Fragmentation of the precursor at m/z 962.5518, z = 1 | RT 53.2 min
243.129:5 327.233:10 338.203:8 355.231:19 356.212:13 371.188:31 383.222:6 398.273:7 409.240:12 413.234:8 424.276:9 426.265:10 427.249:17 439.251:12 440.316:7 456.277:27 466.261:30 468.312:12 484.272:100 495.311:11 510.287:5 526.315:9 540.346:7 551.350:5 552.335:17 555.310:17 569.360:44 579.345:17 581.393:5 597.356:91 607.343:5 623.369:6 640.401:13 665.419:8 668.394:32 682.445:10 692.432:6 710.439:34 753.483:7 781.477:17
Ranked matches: {"EIIAGILAY": 0.99}
Mass error: -4.1 ppm | Explained intensity: 64% | Bond coverage: 7 of 8 | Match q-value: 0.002 | Protein's organism: Homo sapiens | Order not fixed by the main ion series: E1-I2
Fragment ions: {"b5": 484.27, "b6": 597.36, "a6": 569.36, "b7": 710.44, "b5-H2O": 466.26, "a5": 456.28, "int. IIAG": 355.23, "b8": 781.48, "b6-H2O": 579.35, "b4": 427.25, "b3": 356.21, "b4-H2O": 409.24, "a7": 682.45, "a8": 753.48, "b7-H2O": 692.43, "b2": 243.13, "y6": 607.34}

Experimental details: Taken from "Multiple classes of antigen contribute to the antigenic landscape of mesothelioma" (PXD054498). The sample analysed here came from Homo sapiens. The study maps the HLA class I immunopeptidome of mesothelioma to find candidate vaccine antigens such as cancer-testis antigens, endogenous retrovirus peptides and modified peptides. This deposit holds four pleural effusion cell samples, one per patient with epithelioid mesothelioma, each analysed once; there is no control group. Was there a digestion step? No, the peptides were measured without protease treatment. Spectra were acquired on Bruker Daltonics timsTOF series.